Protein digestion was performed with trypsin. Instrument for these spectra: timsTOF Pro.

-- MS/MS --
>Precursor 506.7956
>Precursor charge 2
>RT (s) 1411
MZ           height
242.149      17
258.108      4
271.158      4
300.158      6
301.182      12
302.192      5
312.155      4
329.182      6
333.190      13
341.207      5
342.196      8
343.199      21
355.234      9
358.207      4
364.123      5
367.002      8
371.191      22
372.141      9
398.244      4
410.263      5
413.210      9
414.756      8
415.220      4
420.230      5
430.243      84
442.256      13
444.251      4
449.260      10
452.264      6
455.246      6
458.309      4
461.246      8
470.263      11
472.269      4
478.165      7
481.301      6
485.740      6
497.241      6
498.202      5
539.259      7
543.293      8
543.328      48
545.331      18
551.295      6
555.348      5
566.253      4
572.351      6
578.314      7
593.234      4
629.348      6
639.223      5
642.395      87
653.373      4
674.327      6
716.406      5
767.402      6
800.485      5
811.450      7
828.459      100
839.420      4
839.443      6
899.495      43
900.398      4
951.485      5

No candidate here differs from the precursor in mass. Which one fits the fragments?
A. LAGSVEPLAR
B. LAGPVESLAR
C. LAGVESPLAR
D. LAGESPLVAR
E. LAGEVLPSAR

Option E. In terms of matched b and y ions, the counts are 4 for A, 3 for B, 5 for C, 6 for D and 9 for E.

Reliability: near certain, 99%
Annotation:
ion	m/z
b3	242.149
int. AGE	258.108
y3	333.190
a4	343.199
b4	371.191
y4-NH3	413.210
y4	430.243
b5	470.263
y5	543.328
y6	642.395
y8	828.459
y9	899.495